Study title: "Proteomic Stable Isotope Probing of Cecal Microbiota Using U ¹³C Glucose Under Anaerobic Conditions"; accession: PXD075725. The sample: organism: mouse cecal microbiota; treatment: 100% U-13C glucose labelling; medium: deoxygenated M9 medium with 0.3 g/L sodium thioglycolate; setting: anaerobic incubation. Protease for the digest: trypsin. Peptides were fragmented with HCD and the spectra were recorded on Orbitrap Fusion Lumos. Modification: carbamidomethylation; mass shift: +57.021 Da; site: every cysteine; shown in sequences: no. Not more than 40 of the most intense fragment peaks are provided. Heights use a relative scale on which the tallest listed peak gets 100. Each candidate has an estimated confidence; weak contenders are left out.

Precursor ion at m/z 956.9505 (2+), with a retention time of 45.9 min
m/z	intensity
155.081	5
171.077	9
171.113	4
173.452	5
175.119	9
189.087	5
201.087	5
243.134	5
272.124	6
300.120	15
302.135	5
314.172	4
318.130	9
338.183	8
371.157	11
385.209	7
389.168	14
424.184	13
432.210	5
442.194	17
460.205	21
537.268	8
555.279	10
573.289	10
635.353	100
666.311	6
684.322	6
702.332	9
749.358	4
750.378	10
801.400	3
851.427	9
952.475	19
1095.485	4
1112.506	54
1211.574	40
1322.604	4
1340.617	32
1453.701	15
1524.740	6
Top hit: STEAALEVCTTDPSLYR - very strong
Modifications: only the fixed ones; Calculated monoisotopic mass: 1911.8884 Da; Precursor error: -1.0 ppm
Fragment assignments:
| m/z | ion |
|---|---|
| 171.08 | b2-18 |
| 175.12 | y1 |
| 189.09 | b2 |
| 201.09 | int. EA |
| 243.13 | int. LE |
| 272.12 | int. EAA |
| 300.12 | b3-18 |
| 302.14 | int. TEA |
| 314.17 | int. ALE |
| 318.13 | b3 |
| 338.18 | y2 |
| 371.16 | b4-18 |
| 385.21 | int. EAAL |
| 389.17 | b4 |
| 432.21 | a5 |
| 442.19 | b5-18 |
| 460.21 | b5 |
| 555.28 | b6-18 |
| 573.29 | b6 |
| 635.35 | y5 |
| 684.32 | b7-18 |
| 702.33 | b7 |
| 750.38 | y6 |
| 801.40 | b8 |
| 851.43 | y7 |
| 952.48 | y8 |
| 1095.49 | y9-17 |
| 1112.51 | y9 |
| 1211.57 | y10 |
| 1322.60 | y11-18 |
| 1340.62 | y11 |
| 1453.70 | y12 |
| 1524.74 | y13 |